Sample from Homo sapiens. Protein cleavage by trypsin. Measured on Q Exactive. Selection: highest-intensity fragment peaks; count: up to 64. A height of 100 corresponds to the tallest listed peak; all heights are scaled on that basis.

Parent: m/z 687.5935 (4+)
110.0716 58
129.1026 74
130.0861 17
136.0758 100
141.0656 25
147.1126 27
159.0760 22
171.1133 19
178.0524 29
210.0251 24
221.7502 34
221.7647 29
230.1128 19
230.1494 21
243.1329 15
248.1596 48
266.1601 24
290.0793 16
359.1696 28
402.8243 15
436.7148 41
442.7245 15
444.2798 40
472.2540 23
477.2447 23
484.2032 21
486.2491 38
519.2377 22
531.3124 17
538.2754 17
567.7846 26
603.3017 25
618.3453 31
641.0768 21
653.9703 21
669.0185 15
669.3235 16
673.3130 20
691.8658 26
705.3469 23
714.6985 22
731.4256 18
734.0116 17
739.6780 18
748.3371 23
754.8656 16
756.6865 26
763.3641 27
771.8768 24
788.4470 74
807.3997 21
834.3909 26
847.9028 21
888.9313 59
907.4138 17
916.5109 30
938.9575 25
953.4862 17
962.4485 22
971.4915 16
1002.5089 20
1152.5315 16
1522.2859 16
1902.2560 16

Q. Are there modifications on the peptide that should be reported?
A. Yes. The peptide carries the following: carbamidomethylation on C11.

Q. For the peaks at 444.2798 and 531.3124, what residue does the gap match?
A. The observed gap, 87.0326, agrees with the residue mass of serine (S), 87.0320.

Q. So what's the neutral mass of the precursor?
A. It comes to 2746.345 Da, via (m/z − 1.00728) × 4.

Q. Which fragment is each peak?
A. 147.1126 y1 +K | 248.1596 y2 +T | 444.2798 y4 +PV | 531.3124 y5 +S | 266.1601 y5^2 | 618.3453 y6 +S | 731.4256 y7 +L | 788.4470 y8 +G | 916.5109 y9 +Q | 691.8658 y13^2 | 771.8768 y14^2 +C[+57.0215] | 807.3997 y15^2 +A | 888.9313 y16^2 +Y | 1002.5089 y18^2 +KV | 641.0768 y22^4 | 436.7148 b7^2 | 971.4915 b8 +V | 486.2491 b8^2 | 567.7846 b9^2 +Y | 603.3017 b10^2 +A | 653.9703 b16^3 | 739.6780 b19^3 +GLS | 1152.5315 b20^2 +S | 129.1026 y1-H2O | 130.0861 y1-NH3 | 230.1494 y2-H2O | 763.3641 y14-NH3^2 | 953.4862 b8-H2O | 477.2447 b8-H2O^2 | 907.4138 b15-H2O^2 | 159.0760 a2 | 171.1133 int(GL) | 290.0793 int(C[+57.0215]E) | 110.0716 immonium H | 136.0758 immonium Y

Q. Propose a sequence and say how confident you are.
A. ADYEKHKVYAC[+57.0215]EVTHQGLSSPVTK
Confidence: firm, 99%
Not ruled out: none in contention